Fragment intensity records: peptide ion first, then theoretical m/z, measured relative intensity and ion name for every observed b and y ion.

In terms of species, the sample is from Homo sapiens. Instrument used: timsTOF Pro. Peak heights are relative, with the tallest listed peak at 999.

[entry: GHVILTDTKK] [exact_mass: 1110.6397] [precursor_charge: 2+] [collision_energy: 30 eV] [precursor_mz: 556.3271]
mass/charge    Abund          annotation
294.156        368            b3
376.255        338            y3
407.240        600            b4
520.324        449            b5
592.330        278            y5
621.372        212            b6
705.414        146            y6
736.399        454            b7
818.498        999            y7
837.446        490            b8
917.567        172            y8

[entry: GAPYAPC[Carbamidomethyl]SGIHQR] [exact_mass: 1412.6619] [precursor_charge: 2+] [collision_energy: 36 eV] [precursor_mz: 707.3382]
mass/charge    Abund          annotation
389.182        731            b4
557.272        288            b6
857.405        999            y7
954.457        778            y8
1025.495       416            y9
1188.558       315            y10

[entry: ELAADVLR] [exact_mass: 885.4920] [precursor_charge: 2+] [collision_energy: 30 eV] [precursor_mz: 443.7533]
mass/charge    Abund          annotation
288.203        202            y2
387.271        298            y3
502.298        229            y4
573.336        396            y5
644.373        999            y6
757.457        49             y7